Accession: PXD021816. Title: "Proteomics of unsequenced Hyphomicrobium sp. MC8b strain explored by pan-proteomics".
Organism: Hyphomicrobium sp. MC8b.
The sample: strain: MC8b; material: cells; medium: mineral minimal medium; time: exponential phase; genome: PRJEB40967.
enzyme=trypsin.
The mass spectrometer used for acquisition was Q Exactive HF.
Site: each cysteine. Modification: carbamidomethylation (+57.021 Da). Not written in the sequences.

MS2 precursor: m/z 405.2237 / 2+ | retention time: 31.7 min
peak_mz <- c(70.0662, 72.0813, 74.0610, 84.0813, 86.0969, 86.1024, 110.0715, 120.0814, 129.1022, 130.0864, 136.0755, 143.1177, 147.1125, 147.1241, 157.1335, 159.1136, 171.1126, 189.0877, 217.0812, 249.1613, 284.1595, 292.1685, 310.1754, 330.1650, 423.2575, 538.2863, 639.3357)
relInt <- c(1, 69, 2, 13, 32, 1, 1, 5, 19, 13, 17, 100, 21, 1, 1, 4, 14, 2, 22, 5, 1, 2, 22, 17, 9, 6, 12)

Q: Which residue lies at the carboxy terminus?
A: Lysine, symbol K.

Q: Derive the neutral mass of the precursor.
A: 808.433 Da. Working: subtract the proton mass 1.00728 from the m/z, then multiply by 2.

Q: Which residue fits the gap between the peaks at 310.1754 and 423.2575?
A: Gap of 113.0821 observed, consistent with residue mass 113.0841 for leucine or isoleucine (L/I).

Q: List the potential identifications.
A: AVTDLYK
Conf.: 99%

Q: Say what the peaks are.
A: 72.0813 -> Imm-V | 74.0610 -> Imm-T | 84.0813 -> Imm-K-NH3 | 86.0969 -> Imm-L/I | 129.1022 -> y1-H2O | 130.0864 -> y1-NH3 | 136.0755 -> Imm-Y | 143.1177 -> a2 | 147.1125 -> y1 | 171.1126 -> b2 | 189.0877 -> internal TD-CO | 217.0812 -> internal TD | 310.1754 -> y2 | 330.1650 -> internal TDL | 423.2575 -> y3 | 538.2863 -> y4 | 639.3357 -> y5

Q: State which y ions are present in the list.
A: y1, y2, y3, y4 and y5.

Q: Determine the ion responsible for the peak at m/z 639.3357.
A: You are looking at y5 at m/z 639.3357, which corresponds to the last 5 residues (TDLYK), charge 1+.

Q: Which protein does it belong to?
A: Polyketide cyclase/dehydrase (HYPDE_29938, N0B5Z0, Hyphomicrobium denitrificans), residues 164 to 170.

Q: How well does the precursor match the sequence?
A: Calc. m/z 405.2238, error -0.3 ppm.